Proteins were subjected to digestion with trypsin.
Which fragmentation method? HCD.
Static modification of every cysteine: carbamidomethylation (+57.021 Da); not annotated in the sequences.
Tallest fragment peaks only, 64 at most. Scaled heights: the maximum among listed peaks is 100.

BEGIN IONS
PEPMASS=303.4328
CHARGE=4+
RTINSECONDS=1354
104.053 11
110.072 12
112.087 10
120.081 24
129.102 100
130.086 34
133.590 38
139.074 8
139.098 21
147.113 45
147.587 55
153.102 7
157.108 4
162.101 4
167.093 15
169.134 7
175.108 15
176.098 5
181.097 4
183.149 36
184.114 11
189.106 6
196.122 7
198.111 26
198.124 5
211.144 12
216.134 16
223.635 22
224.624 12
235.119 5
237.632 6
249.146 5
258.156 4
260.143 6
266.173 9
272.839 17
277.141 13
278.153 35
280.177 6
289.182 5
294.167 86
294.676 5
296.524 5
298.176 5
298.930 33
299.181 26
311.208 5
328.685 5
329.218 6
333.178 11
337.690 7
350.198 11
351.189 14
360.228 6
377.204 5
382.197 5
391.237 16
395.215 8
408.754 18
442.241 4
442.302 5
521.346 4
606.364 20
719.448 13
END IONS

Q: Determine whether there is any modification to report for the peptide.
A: No, there is none to report.

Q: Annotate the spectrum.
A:
147.11,y1
278.15,y2
391.24,y3
196.12,y3^2+
606.36,y5
719.45,y6
360.23,y6^2+
408.75,y7^2+
272.84,y7^3+
294.17,b2
147.59,b2^2+
395.22,b3
198.11,b3^2+
129.10,y1-H2O
130.09,y1-NH3
260.14,y2-H2O
277.14,b2-NH3
139.07,b2-NH3^2+
377.20,b3-H2O
189.11,b3-H2O^2+
237.63,b4-H2O^2+
337.69,b6-H2O^2+
266.17,a2
298.93,prec-H2O^4+
183.15,internal PL-CO
198.12,internal SK-H2O
211.14,internal PL
216.13,internal SK
298.18,internal PLS
311.21,internal LSK-H2O
329.22,internal LSK
442.30,internal LSKL
104.05,M immonium
110.07,H immonium
112.09,R-NH3 immonium
299.18,prec-H2O^4+ 13C

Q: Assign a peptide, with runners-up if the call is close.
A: RHTPLSKLMK (99%)

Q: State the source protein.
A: Small ubiquitin-related modifier 3 (SUMO3, P55854), residues 35 to 44; it is shared, with other genes numbering 1.

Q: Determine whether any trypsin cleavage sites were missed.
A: Missed cleavage count: 2; located after R1 and K7.